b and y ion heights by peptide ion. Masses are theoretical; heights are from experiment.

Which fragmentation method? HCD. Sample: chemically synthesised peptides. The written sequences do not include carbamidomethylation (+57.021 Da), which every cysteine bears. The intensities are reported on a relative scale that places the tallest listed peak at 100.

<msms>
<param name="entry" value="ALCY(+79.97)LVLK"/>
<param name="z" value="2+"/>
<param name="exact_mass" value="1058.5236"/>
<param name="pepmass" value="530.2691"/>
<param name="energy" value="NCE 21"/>
<peak_list>
  <pt mz="147.113" intensity="10" annotation="y1"/>
  <pt mz="185.128" intensity="43" annotation="b2"/>
  <pt mz="260.197" intensity="8" annotation="y2"/>
  <pt mz="345.159" intensity="12" annotation="b3"/>
  <pt mz="359.265" intensity="3" annotation="y3"/>
  <pt mz="438.208" intensity="75" annotation="y6++"/>
  <pt mz="472.349" intensity="3" annotation="y4"/>
  <pt mz="494.750" intensity="30" annotation="y7++"/>
  <pt mz="588.189" intensity="2" annotation="b4"/>
  <pt mz="701.273" intensity="3" annotation="b5"/>
  <pt mz="715.379" intensity="24" annotation="y5"/>
  <pt mz="800.341" intensity="7" annotation="b6"/>
  <pt mz="875.410" intensity="100" annotation="y6"/>
  <pt mz="913.425" intensity="5" annotation="b7"/>
</peak_list>
</msms>

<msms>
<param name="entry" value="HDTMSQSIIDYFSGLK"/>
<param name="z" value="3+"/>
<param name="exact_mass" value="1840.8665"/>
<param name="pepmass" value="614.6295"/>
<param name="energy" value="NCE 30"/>
<peak_list>
  <pt mz="147.113" intensity="10" annotation="y1"/>
  <pt mz="253.093" intensity="17" annotation="b2"/>
  <pt mz="260.197" intensity="3" annotation="y2"/>
  <pt mz="286.610" intensity="2" annotation="b5++"/>
  <pt mz="317.218" intensity="9" annotation="y3"/>
  <pt mz="350.640" intensity="1" annotation="b6++"/>
  <pt mz="354.141" intensity="9" annotation="b3"/>
  <pt mz="394.156" intensity="16" annotation="b7++"/>
  <pt mz="404.250" intensity="19" annotation="y4"/>
  <pt mz="450.698" intensity="2" annotation="b8++"/>
  <pt mz="471.750" intensity="3" annotation="y8++"/>
  <pt mz="485.181" intensity="23" annotation="b4"/>
  <pt mz="551.319" intensity="20" annotation="y5"/>
  <pt mz="572.213" intensity="14" annotation="b5"/>
  <pt mz="700.272" intensity="19" annotation="b6"/>
  <pt mz="714.382" intensity="36" annotation="y6"/>
  <pt mz="787.304" intensity="49" annotation="b7"/>
  <pt mz="829.409" intensity="91" annotation="y7"/>
  <pt mz="900.388" intensity="18" annotation="b8"/>
  <pt mz="942.493" intensity="100" annotation="y8"/>
  <pt mz="1055.577" intensity="10" annotation="y9"/>
  <pt mz="1128.499" intensity="5" annotation="b10"/>
  <pt mz="1142.609" intensity="11" annotation="y10"/>
</peak_list>
</msms>

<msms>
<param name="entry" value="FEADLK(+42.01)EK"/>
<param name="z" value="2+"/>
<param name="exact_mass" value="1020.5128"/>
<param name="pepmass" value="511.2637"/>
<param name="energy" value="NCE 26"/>
<peak_list>
  <pt mz="147.113" intensity="1" annotation="y1"/>
  <pt mz="276.155" intensity="3" annotation="y2"/>
  <pt mz="277.118" intensity="43" annotation="b2"/>
  <pt mz="348.155" intensity="4" annotation="b3"/>
  <pt mz="446.261" intensity="6" annotation="y3"/>
  <pt mz="463.182" intensity="2" annotation="b4"/>
  <pt mz="559.345" intensity="11" annotation="y4"/>
  <pt mz="674.372" intensity="15" annotation="y5"/>
  <pt mz="745.409" intensity="100" annotation="y6"/>
  <pt mz="874.452" intensity="20" annotation="y7"/>
</peak_list>
</msms>

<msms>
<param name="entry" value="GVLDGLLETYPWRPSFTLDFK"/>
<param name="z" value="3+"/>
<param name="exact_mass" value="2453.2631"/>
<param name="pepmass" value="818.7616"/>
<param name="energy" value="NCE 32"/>
<peak_list>
  <pt mz="147.113" intensity="38" annotation="y1"/>
  <pt mz="157.097" intensity="38" annotation="b2"/>
  <pt mz="270.181" intensity="13" annotation="b3"/>
  <pt mz="294.181" intensity="100" annotation="y2"/>
  <pt mz="385.208" intensity="7" annotation="b4"/>
  <pt mz="409.208" intensity="21" annotation="y3"/>
  <pt mz="442.230" intensity="11" annotation="b5"/>
  <pt mz="522.292" intensity="8" annotation="y4"/>
  <pt mz="555.314" intensity="8" annotation="b6"/>
  <pt mz="623.340" intensity="9" annotation="y5"/>
  <pt mz="697.367" intensity="35" annotation="y11++"/>
  <pt mz="770.408" intensity="4" annotation="y6"/>
  <pt mz="778.898" intensity="18" annotation="y12++"/>
  <pt mz="829.422" intensity="35" annotation="y13++"/>
  <pt mz="893.944" intensity="45" annotation="y14++"/>
  <pt mz="950.486" intensity="61" annotation="y15++"/>
  <pt mz="954.493" intensity="21" annotation="y8"/>
  <pt mz="1007.028" intensity="7" annotation="y16++"/>
  <pt mz="1035.538" intensity="33" annotation="y17++"/>
  <pt mz="1093.052" intensity="36" annotation="y18++"/>
  <pt mz="1110.594" intensity="8" annotation="y9"/>
  <pt mz="1149.594" intensity="13" annotation="y19++"/>
  <pt mz="1296.674" intensity="3" annotation="y10"/>
  <pt mz="1344.683" intensity="2" annotation="b12"/>
  <pt mz="1393.726" intensity="44" annotation="y11"/>
  <pt mz="1556.790" intensity="8" annotation="y12"/>
  <pt mz="1657.837" intensity="5" annotation="y13"/>
  <pt mz="1786.880" intensity="4" annotation="y14"/>
</peak_list>
</msms>

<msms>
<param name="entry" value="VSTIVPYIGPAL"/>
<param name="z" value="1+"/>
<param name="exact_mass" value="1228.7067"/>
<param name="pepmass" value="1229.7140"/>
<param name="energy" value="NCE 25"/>
<peak_list>
  <pt mz="300.192" intensity="2" annotation="y3"/>
  <pt mz="357.213" intensity="5" annotation="y4"/>
  <pt mz="401.239" intensity="11" annotation="b4"/>
  <pt mz="470.297" intensity="8" annotation="y5"/>
  <pt mz="500.308" intensity="12" annotation="b5"/>
  <pt mz="597.361" intensity="2" annotation="b6"/>
  <pt mz="730.413" intensity="100" annotation="y7"/>
  <pt mz="760.424" intensity="8" annotation="b7"/>
  <pt mz="829.482" intensity="9" annotation="y8"/>
  <pt mz="873.508" intensity="21" annotation="b8"/>
  <pt mz="930.529" intensity="12" annotation="b9"/>
  <pt mz="1098.619" intensity="2" annotation="b11"/>
</peak_list>
</msms>

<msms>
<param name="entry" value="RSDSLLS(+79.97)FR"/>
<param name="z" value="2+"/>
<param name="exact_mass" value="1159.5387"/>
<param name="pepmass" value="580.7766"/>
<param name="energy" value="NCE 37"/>
<peak_list>
  <pt mz="175.119" intensity="89" annotation="y1"/>
  <pt mz="244.140" intensity="9" annotation="b2"/>
  <pt mz="322.187" intensity="42" annotation="y2"/>
  <pt mz="359.167" intensity="100" annotation="b3"/>
  <pt mz="446.199" intensity="26" annotation="b4"/>
  <pt mz="559.283" intensity="63" annotation="b5"/>
  <pt mz="672.367" intensity="28" annotation="b6"/>
</peak_list>
</msms>

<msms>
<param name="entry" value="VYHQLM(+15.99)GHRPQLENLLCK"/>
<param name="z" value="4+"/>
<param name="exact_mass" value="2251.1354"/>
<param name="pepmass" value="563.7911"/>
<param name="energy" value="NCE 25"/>
<peak_list>
  <pt mz="263.139" intensity="10" annotation="b2"/>
  <pt mz="307.143" intensity="10" annotation="y2"/>
  <pt mz="420.228" intensity="10" annotation="y3"/>
  <pt mz="535.937" intensity="19" annotation="b13+++"/>
  <pt mz="573.951" intensity="10" annotation="b14+++"/>
  <pt mz="618.322" intensity="10" annotation="y15+++"/>
  <pt mz="647.354" intensity="10" annotation="y5"/>
  <pt mz="664.008" intensity="100" annotation="y16+++"/>
  <pt mz="718.363" intensity="38" annotation="y17+++"/>
  <pt mz="732.891" intensity="14" annotation="y12++"/>
  <pt mz="860.423" intensity="14" annotation="b14++"/>
  <pt mz="916.965" intensity="10" annotation="b15++"/>
  <pt mz="973.507" intensity="5" annotation="b16++"/>
</peak_list>
</msms>

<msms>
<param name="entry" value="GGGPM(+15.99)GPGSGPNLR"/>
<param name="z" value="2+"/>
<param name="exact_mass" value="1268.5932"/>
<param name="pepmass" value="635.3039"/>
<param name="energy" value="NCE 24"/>
<peak_list>
  <pt mz="175.119" intensity="13" annotation="y1"/>
  <pt mz="269.124" intensity="3" annotation="b4"/>
  <pt mz="288.203" intensity="5" annotation="y2"/>
  <pt mz="402.246" intensity="1" annotation="y3"/>
  <pt mz="416.160" intensity="28" annotation="b5"/>
  <pt mz="473.181" intensity="33" annotation="b6"/>
  <pt mz="499.299" intensity="12" annotation="y4"/>
  <pt mz="501.245" intensity="2" annotation="y10++"/>
  <pt mz="549.772" intensity="100" annotation="y11++"/>
  <pt mz="556.320" intensity="32" annotation="y5"/>
  <pt mz="570.234" intensity="2" annotation="b7"/>
  <pt mz="578.282" intensity="93" annotation="y12++"/>
  <pt mz="606.793" intensity="9" annotation="y13++"/>
  <pt mz="627.255" intensity="3" annotation="b8"/>
  <pt mz="643.352" intensity="12" annotation="y6"/>
  <pt mz="700.374" intensity="6" annotation="y7"/>
  <pt mz="714.288" intensity="9" annotation="b9"/>
  <pt mz="771.309" intensity="3" annotation="b10"/>
  <pt mz="797.426" intensity="57" annotation="y8"/>
  <pt mz="854.448" intensity="48" annotation="y9"/>
  <pt mz="982.405" intensity="1" annotation="b12"/>
  <pt mz="1001.483" intensity="4" annotation="y10"/>
  <pt mz="1095.489" intensity="4" annotation="b13"/>
</peak_list>
</msms>

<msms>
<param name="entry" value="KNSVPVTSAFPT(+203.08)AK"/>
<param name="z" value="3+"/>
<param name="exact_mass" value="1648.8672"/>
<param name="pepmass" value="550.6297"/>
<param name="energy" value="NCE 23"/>
<peak_list>
  <pt mz="147.113" intensity="4" annotation="y1"/>
  <pt mz="218.150" intensity="3" annotation="y2"/>
  <pt mz="243.145" intensity="11" annotation="b2"/>
  <pt mz="263.653" intensity="16" annotation="b5++"/>
  <pt mz="310.169" intensity="5" annotation="y4++"/>
  <pt mz="313.187" intensity="5" annotation="b6++"/>
  <pt mz="330.177" intensity="3" annotation="b3"/>
  <pt mz="363.711" intensity="13" annotation="b7++"/>
  <pt mz="383.703" intensity="4" annotation="y5++"/>
  <pt mz="429.246" intensity="93" annotation="b4"/>
  <pt mz="442.745" intensity="4" annotation="b9++"/>
  <pt mz="516.280" intensity="4" annotation="b10++"/>
  <pt mz="526.298" intensity="10" annotation="b5"/>
  <pt mz="619.330" intensity="100" annotation="y4"/>
  <pt mz="625.367" intensity="42" annotation="b6"/>
  <pt mz="726.414" intensity="14" annotation="b7"/>
  <pt mz="766.398" intensity="41" annotation="y5"/>
  <pt mz="813.446" intensity="12" annotation="b8"/>
  <pt mz="837.435" intensity="12" annotation="y6"/>
  <pt mz="884.484" intensity="44" annotation="b9"/>
  <pt mz="924.467" intensity="17" annotation="y7"/>
  <pt mz="1025.515" intensity="10" annotation="y8"/>
  <pt mz="1031.552" intensity="17" annotation="b10"/>
</peak_list>
</msms>

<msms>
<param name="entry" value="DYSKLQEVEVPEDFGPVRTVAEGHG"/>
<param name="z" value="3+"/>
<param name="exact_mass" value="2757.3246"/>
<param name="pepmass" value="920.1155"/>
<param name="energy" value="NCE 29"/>
<peak_list>
  <pt mz="213.098" intensity="26" annotation="y2"/>
  <pt mz="270.120" intensity="19" annotation="y3"/>
  <pt mz="279.098" intensity="13" annotation="b2"/>
  <pt mz="366.130" intensity="10" annotation="b3"/>
  <pt mz="399.162" intensity="10" annotation="y4"/>
  <pt mz="470.199" intensity="13" annotation="y5"/>
  <pt mz="494.225" intensity="6" annotation="b4"/>
  <pt mz="511.773" intensity="3" annotation="y10++"/>
  <pt mz="540.283" intensity="6" annotation="y11++"/>
  <pt mz="607.309" intensity="23" annotation="b5"/>
  <pt mz="613.817" intensity="39" annotation="y12++"/>
  <pt mz="671.331" intensity="6" annotation="y13++"/>
  <pt mz="735.367" intensity="13" annotation="b6"/>
  <pt mz="784.379" intensity="100" annotation="y15++"/>
  <pt mz="826.417" intensity="10" annotation="y8"/>
  <pt mz="833.913" intensity="26" annotation="y16++"/>
  <pt mz="864.410" intensity="13" annotation="b7"/>
  <pt mz="898.434" intensity="29" annotation="y17++"/>
  <pt mz="947.968" intensity="23" annotation="y18++"/>
  <pt mz="963.478" intensity="10" annotation="b8"/>
  <pt mz="1012.490" intensity="16" annotation="y19++"/>
  <pt mz="1022.538" intensity="6" annotation="y10"/>
  <pt mz="1076.519" intensity="23" annotation="y20++"/>
  <pt mz="1079.559" intensity="10" annotation="y11"/>
  <pt mz="1092.521" intensity="10" annotation="b9"/>
  <pt mz="1133.061" intensity="19" annotation="y21++"/>
  <pt mz="1191.589" intensity="10" annotation="b10"/>
  <pt mz="1226.628" intensity="6" annotation="y12"/>
  <pt mz="1273.624" intensity="3" annotation="b23++"/>
  <pt mz="1341.655" intensity="3" annotation="y13"/>
  <pt mz="1567.750" intensity="6" annotation="y15"/>
</peak_list>
</msms>

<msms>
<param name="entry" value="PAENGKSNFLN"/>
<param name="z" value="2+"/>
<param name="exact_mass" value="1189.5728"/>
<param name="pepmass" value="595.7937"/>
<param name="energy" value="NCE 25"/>
<peak_list>
  <pt mz="133.061" intensity="100" annotation="y1"/>
  <pt mz="169.097" intensity="36" annotation="b2"/>
  <pt mz="246.145" intensity="8" annotation="y2"/>
  <pt mz="298.140" intensity="21" annotation="b3"/>
  <pt mz="412.183" intensity="8" annotation="b4"/>
  <pt mz="473.225" intensity="7" annotation="b9++"/>
  <pt mz="507.256" intensity="8" annotation="y4"/>
  <pt mz="529.767" intensity="24" annotation="b10++"/>
  <pt mz="597.299" intensity="7" annotation="b6"/>
  <pt mz="722.383" intensity="10" annotation="y6"/>
  <pt mz="779.405" intensity="14" annotation="y7"/>
  <pt mz="893.448" intensity="5" annotation="y8"/>
  <pt mz="945.442" intensity="8" annotation="b9"/>
  <pt mz="1022.490" intensity="14" annotation="y9"/>
  <pt mz="1093.527" intensity="6" annotation="y10"/>
</peak_list>
</msms>

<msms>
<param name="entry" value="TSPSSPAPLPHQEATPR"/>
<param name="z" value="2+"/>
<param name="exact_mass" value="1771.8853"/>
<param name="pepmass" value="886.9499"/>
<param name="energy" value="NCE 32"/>
<peak_list>
  <pt mz="175.119" intensity="5" annotation="y1"/>
  <pt mz="189.087" intensity="5" annotation="b2"/>
  <pt mz="272.172" intensity="13" annotation="y2"/>
  <pt mz="373.172" intensity="3" annotation="b4"/>
  <pt mz="373.219" intensity="5" annotation="y3"/>
  <pt mz="444.257" intensity="11" annotation="y4"/>
  <pt mz="460.204" intensity="3" annotation="b5"/>
  <pt mz="573.299" intensity="52" annotation="y5"/>
  <pt mz="608.825" intensity="8" annotation="y11++"/>
  <pt mz="628.294" intensity="4" annotation="b7"/>
  <pt mz="657.352" intensity="47" annotation="y12++"/>
  <pt mz="700.868" intensity="25" annotation="y13++"/>
  <pt mz="701.358" intensity="24" annotation="y6"/>
  <pt mz="744.384" intensity="4" annotation="y14++"/>
  <pt mz="792.910" intensity="81" annotation="y15++"/>
  <pt mz="836.426" intensity="6" annotation="y16++"/>
  <pt mz="838.417" intensity="12" annotation="y7"/>
  <pt mz="935.483" intensity="100" annotation="b10"/>
  <pt mz="1048.553" intensity="7" annotation="y9"/>
  <pt mz="1072.542" intensity="3" annotation="b11"/>
  <pt mz="1145.606" intensity="97" annotation="y10"/>
  <pt mz="1216.643" intensity="16" annotation="y11"/>
  <pt mz="1313.696" intensity="89" annotation="y12"/>
  <pt mz="1400.728" intensity="10" annotation="y13"/>
  <pt mz="1487.760" intensity="10" annotation="y14"/>
  <pt mz="1584.813" intensity="6" annotation="y15"/>
</peak_list>
</msms>